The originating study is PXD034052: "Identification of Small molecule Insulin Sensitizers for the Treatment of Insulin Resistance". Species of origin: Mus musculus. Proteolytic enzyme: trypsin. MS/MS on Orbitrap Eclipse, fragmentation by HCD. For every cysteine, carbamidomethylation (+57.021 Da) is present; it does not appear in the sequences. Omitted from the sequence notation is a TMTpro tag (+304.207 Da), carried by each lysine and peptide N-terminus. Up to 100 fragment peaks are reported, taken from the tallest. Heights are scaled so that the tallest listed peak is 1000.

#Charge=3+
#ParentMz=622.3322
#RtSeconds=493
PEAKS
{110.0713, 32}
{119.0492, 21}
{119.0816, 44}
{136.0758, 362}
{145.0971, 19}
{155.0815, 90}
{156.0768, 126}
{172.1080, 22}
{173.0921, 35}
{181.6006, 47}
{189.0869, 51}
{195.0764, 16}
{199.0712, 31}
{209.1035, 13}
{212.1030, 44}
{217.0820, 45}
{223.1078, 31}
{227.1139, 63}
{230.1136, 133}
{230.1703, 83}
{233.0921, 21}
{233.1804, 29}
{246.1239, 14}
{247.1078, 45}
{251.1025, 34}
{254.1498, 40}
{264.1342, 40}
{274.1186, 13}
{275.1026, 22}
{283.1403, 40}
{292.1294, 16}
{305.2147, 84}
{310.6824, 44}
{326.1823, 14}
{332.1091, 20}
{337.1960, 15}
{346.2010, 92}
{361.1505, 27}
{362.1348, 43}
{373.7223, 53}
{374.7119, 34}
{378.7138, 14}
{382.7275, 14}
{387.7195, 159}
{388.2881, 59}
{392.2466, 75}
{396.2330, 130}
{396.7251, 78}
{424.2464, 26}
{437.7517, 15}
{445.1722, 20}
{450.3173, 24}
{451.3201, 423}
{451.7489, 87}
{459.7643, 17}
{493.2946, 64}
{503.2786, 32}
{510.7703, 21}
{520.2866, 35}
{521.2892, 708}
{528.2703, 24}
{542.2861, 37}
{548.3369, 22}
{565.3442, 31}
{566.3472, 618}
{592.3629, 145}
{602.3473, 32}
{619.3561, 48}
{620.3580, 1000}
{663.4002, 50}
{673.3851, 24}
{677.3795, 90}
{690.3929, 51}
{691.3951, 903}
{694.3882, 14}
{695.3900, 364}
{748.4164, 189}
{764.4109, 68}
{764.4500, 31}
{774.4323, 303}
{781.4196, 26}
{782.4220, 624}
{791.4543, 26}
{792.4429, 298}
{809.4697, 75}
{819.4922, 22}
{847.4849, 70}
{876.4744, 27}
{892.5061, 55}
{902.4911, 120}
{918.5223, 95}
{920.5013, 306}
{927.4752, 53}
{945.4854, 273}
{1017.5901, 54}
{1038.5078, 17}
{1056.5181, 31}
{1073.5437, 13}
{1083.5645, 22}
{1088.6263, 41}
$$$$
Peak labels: 451.3201 [y1 +K]; 566.3472 [y2 +D]; 695.3900 [y3 +E]; 782.4220 [y4 +S]; 945.4854 [y5 +Y]; 1073.5437 [y6 +Q]; 392.2466 [b1 +S]; 521.2892 [b2 +E]; 620.3580 [b3 +V]; 691.3951 [b4 +A]; 792.4429 [b5 +T]; 920.5013 [b6 +Q]; 1083.5645 [b7 +Y]; 548.3369 [y2-H2O]; 677.3795 [y3-H2O]; 764.4109 [y4-H2O]; 927.4752 [y5-H2O]; 1056.5181 [y6-NH3]; 528.2703 [y6-H2O++]; 503.2786 [b2-H2O]; 602.3473 [b3-H2O]; 673.3851 [b4-H2O]; 774.4323 [b5-H2O]; 902.4911 [b6-H2O]; 493.2946 [a2]; 592.3629 [a3]; 663.4002 [a4]; 764.4500 [a5]; 892.5061 [a6]; 145.0971 [int(AT-CO)]; 155.0815 [int(AT-H2O)]; 173.0921 [int(AT)]; 189.0869 [int(SE-CO)]; 199.0712 [int(SE-H2O)]; 212.1030 [int(TQ-H2O)]; 217.0820 [int(SE)]; 223.1078 [int(YS-CO)]; 230.1136 [int(TQ)]; 233.0921 [int(YS-H2O)]; 251.1025 [int(YS)]; 264.1342 [int(QY-CO)]; 292.1294 [int(QY)]; 332.1091 [int(SED)]; 136.0758 [Y immonium]; 305.2147 [tag ion]
Best match: SEVATQYSEDK
Confidence: secure, 99%
Other contenders: none in contention
Modifications: only the fixed ones | Elemental formula: C68[13C]14H131N15[15N]4O29 | Precursor mass error: +2.0 ppm | Bonds covered: 10 of 10 | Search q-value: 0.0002 | Protein's organism: Mus musculus | Peptide ends: one end was not made by the enzyme